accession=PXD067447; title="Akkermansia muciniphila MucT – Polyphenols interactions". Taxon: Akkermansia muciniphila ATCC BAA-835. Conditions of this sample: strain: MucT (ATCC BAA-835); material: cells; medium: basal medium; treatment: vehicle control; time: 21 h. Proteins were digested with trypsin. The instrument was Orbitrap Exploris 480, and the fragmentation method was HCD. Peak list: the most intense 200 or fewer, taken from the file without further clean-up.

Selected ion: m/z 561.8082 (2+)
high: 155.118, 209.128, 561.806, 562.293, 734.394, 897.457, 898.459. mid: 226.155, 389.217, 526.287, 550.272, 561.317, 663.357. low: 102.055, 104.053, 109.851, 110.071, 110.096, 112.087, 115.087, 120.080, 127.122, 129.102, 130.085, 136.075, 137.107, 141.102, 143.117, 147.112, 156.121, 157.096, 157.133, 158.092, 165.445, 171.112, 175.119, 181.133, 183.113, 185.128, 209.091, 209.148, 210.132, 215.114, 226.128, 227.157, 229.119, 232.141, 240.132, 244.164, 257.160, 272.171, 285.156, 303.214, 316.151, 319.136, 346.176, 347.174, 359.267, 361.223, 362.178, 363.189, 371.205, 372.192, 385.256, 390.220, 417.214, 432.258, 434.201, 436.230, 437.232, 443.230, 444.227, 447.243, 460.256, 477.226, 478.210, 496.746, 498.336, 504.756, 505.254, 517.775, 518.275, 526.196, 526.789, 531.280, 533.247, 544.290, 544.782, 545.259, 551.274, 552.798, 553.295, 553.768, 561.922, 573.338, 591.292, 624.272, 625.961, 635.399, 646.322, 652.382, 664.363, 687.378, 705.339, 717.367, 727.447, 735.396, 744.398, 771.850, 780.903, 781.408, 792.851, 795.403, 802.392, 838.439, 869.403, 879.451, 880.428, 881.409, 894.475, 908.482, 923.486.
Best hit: [Delta:H(2)C(2)]-AKYAINGFGR
Chance of being right: 0.75
Observed mass: 1121.602 Da
Peak annotations: 175.12 (y1+ +R), 232.14 (y2+ +G), 436.23 (y4+ +GF), 550.27 (y5+ +N), 663.36 (y6+ +I), 734.39 (y7+ +A), 897.46 (y8+ +Y), 226.16 (b2+ +[Delta:H(2)C(2)]-AK), 389.22 (b3+ +Y), 460.26 (b4+ +A), 573.34 (b5+ +I), 687.38 (b6+ +N), 744.40 (b7+ +G), 158.09 (y1-NH3+), 215.11 (y2-NH3+), 362.18 (y3-NH3+), 533.25 (y5-NH3+), 717.37 (y7-NH3+), 880.43 (y8-NH3+), 209.13 (b2-NH3+), 371.21 (b3-H2O+), 372.19 (b3-NH3+), 443.23 (b4-NH3+), 361.22 (a3+), 432.26 (a4+), 552.80 (parent-H2O++), 553.30 (parent-NH3++), 561.81 (parent++), 157.13 (int. AI-CO), 185.13 (int. AI), 285.16 (int. ING), 112.09 (Imm-R-NH3), 120.08 (Imm-F), 136.08 (Imm-Y), 210.13 (b2-NH3+ iso1), 227.16 (b2+ iso1), 390.22 (b3+ iso1), 437.23 (y4+ iso1), 551.27 (y5+ iso1), 664.36 (y6+ iso1), 735.40 (y7+ iso1), 898.46 (y8+ iso1)